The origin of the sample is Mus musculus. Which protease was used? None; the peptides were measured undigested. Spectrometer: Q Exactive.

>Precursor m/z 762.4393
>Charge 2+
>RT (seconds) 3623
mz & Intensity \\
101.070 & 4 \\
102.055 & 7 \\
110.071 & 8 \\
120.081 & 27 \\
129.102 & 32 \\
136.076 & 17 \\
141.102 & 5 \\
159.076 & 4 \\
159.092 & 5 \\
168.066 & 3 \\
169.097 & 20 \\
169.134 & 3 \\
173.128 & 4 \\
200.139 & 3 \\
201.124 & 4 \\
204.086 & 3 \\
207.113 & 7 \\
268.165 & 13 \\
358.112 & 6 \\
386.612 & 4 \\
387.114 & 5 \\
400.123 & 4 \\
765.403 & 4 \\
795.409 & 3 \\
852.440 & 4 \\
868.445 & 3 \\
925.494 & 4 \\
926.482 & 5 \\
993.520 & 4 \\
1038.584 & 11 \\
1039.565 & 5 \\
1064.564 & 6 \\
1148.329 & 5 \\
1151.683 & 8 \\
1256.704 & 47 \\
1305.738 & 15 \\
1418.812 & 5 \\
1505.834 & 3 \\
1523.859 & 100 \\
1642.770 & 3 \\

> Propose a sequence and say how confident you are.
APVPASELLDAKILS
Conf.: very high

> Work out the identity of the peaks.
1256.70 y12; 169.10 b2; 268.17 b3; 765.40 b8; 993.52 b10; 1064.56 b11; 1305.74 b13; 1418.81 b14; 201.12 y2-H2O; 141.10 a2; 1523.86 prec; 102.06 imm E

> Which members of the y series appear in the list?
y12.

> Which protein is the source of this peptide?
Plectin (Plec, Q9QXS1), residues 3454 to 3468.

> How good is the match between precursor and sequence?
theoretical_mz=762.4376; error=+2.2 ppm.

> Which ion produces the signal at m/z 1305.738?
What appears at m/z 1305.738 is b13, namely the first 13 residues (APVPASELLDAKI), charge 1+.